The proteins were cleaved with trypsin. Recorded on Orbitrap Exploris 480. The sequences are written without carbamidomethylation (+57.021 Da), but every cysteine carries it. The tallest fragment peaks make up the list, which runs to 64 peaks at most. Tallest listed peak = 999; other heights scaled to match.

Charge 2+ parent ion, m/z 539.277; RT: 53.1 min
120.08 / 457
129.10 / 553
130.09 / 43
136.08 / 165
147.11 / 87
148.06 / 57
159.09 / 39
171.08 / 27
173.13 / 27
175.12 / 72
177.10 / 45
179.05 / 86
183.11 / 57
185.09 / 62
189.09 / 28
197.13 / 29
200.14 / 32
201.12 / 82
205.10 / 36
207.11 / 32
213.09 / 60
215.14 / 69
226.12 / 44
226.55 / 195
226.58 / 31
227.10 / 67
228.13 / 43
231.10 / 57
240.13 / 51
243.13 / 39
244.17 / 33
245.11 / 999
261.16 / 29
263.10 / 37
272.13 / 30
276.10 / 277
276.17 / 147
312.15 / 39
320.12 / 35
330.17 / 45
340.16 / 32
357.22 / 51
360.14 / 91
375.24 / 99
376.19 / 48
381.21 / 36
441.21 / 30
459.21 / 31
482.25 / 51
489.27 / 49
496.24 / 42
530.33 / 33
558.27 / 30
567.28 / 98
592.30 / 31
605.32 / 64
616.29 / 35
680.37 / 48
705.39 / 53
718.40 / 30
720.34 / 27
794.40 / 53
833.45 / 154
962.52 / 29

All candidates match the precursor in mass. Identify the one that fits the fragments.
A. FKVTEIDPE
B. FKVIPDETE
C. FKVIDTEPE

Option A, FKVTEIDPE. The b and y ion matches total 8 for A, 3 for B and 5 for C.

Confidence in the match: near certain, 99%
What each peak is: Imm-F = 120.08, y1 = 148.06, y2-H2O = 227.10, y2 = 245.11, b2 = 276.17, int VTE-H2O = 312.15, int VTE = 330.17, b3-H2O = 357.22, y3 = 360.14, b3 = 375.24, int TEID = 459.21, b5 = 605.32, b6 = 718.40, b7 = 833.45